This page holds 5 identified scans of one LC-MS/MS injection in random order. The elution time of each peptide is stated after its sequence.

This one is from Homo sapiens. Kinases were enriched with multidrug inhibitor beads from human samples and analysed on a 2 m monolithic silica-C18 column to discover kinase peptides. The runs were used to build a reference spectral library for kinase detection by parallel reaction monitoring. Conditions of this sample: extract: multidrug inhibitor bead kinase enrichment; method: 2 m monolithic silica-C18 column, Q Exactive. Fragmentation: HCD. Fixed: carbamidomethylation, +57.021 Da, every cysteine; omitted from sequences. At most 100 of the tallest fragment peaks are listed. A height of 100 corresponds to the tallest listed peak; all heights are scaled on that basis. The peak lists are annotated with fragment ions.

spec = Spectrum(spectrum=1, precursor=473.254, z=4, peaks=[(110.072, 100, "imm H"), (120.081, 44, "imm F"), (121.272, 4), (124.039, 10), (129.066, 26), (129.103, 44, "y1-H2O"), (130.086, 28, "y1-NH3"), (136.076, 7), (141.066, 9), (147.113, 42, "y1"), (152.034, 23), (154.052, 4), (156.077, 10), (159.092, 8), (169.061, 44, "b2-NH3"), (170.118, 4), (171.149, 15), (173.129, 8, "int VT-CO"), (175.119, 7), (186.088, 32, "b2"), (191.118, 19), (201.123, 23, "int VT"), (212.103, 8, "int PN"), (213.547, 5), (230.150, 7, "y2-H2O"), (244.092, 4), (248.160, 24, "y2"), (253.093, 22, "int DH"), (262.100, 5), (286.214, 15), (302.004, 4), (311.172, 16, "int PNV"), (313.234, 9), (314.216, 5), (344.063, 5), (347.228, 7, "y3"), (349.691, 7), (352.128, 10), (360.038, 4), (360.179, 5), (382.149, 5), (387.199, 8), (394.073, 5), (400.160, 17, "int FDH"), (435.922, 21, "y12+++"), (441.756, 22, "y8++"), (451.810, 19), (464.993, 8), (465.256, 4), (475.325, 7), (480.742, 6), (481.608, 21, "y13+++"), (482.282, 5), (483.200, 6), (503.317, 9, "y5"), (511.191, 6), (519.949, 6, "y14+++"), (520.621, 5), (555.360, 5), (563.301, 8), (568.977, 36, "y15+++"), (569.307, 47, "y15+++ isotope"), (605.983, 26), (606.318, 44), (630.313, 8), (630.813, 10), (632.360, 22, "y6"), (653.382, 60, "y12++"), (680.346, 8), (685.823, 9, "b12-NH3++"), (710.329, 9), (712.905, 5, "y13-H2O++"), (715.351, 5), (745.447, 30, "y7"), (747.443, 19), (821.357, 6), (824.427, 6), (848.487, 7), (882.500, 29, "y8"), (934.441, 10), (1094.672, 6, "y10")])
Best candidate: GQFDHPNVIHLEGVVTK [very strong]
Elution time: 247.2 minutes

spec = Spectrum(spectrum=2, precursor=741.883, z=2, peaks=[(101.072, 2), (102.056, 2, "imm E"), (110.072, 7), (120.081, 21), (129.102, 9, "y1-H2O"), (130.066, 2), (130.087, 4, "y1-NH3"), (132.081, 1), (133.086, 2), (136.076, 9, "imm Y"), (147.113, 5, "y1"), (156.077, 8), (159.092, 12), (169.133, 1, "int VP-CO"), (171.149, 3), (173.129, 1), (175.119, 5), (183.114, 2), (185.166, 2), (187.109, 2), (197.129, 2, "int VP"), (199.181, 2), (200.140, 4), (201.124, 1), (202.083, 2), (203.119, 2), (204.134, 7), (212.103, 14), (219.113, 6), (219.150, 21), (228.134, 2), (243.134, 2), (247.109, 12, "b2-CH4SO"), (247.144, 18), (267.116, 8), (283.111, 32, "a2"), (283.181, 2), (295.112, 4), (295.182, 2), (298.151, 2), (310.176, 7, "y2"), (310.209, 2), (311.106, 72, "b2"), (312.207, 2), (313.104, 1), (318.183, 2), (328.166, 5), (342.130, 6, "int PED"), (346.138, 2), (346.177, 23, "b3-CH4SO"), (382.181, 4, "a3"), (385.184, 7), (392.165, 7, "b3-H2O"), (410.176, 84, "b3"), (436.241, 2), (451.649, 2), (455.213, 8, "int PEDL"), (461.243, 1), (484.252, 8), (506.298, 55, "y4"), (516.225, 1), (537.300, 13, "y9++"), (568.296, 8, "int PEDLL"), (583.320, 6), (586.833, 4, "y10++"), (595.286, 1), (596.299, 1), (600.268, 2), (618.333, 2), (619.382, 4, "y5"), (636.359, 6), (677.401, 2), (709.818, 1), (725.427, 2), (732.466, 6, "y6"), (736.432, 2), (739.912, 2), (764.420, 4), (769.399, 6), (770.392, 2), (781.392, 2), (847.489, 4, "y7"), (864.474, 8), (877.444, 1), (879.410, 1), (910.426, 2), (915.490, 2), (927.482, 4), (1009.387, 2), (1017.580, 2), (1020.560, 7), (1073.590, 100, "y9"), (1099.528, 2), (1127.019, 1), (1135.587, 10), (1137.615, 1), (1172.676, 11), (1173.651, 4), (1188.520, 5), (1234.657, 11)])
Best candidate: M(+15.99)YVPEDLLPVYK [very strong]
Elution time: 307.8 minutes

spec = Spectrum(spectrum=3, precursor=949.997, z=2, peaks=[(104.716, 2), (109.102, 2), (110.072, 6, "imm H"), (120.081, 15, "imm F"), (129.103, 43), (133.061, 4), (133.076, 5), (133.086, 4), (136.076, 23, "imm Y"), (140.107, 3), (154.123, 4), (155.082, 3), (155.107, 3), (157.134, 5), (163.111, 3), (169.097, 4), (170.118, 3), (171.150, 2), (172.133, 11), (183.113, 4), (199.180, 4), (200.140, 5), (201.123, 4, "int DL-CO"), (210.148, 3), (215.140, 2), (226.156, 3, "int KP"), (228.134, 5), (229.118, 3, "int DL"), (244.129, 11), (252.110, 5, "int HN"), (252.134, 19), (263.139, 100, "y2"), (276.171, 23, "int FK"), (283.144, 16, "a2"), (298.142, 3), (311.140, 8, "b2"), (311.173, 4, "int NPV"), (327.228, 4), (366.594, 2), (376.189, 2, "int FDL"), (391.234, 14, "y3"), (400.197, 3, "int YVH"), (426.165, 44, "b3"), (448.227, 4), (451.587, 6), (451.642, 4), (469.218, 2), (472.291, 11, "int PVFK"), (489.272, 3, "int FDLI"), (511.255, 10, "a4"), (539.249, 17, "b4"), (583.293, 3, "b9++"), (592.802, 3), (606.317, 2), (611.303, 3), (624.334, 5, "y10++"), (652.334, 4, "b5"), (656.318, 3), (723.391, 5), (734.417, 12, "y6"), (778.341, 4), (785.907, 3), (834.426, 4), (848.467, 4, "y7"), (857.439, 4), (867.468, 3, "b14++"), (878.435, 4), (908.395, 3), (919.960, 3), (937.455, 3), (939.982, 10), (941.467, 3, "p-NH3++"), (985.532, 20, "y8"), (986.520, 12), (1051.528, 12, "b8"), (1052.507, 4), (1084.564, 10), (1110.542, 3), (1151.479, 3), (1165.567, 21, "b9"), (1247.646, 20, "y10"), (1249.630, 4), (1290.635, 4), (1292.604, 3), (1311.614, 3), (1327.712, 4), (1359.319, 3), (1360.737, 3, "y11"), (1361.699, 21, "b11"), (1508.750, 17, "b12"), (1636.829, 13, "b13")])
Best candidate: YFDLIYVHNPVFKPF [very strong]
Elution time: 368.6 minutes

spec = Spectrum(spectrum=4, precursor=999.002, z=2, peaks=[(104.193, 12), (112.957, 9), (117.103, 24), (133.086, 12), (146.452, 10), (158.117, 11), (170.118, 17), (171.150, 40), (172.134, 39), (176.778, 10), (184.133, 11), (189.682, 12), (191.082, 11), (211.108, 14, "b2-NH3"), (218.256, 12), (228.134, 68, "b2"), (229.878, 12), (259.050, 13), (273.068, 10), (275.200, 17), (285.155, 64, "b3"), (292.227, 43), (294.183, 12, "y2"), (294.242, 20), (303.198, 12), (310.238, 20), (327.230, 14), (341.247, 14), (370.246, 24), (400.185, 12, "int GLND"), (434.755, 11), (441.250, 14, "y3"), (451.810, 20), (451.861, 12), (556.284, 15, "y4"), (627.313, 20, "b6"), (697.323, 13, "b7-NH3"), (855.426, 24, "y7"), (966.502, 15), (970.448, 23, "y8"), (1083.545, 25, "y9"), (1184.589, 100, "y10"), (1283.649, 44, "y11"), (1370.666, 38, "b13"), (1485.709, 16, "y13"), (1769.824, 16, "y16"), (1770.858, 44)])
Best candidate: VQGLNDSVTLDDLADFFK [very strong]
Elution time: 391.2 minutes

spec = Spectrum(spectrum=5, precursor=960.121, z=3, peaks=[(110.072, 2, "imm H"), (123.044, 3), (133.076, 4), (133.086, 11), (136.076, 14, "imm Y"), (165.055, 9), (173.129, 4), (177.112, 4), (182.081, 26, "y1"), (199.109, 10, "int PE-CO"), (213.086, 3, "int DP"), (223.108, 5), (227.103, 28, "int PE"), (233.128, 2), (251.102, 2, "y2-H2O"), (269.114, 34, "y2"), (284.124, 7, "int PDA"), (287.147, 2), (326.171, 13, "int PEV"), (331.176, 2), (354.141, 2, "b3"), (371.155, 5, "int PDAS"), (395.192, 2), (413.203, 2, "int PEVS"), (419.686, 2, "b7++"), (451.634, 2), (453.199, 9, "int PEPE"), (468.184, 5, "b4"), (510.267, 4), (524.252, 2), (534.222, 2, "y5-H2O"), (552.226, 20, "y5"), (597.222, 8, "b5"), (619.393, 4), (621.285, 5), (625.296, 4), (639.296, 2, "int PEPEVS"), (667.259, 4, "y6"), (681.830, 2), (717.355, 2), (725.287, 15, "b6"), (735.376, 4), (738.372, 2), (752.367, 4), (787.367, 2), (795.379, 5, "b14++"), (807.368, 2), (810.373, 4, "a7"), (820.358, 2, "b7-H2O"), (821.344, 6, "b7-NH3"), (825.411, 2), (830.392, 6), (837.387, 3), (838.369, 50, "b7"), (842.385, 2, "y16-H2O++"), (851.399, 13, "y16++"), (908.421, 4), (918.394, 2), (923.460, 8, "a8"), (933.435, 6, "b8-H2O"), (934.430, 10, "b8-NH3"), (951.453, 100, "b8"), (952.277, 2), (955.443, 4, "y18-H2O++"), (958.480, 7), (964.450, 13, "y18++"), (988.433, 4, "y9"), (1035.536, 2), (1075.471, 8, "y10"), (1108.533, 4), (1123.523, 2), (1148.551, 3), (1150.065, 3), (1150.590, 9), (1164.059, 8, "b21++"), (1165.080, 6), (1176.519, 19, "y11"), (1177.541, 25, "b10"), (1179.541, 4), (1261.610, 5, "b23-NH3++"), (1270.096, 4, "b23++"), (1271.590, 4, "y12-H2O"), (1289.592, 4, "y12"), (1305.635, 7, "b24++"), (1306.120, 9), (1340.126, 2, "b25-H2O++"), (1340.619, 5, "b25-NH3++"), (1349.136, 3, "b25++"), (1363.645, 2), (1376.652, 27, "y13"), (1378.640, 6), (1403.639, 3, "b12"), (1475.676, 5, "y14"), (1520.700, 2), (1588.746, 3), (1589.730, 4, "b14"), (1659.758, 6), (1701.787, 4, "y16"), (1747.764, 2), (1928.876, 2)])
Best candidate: TDHNEQLIPEPEVSITSAHIDPDASY [very strong]
Elution time: 308.0 minutes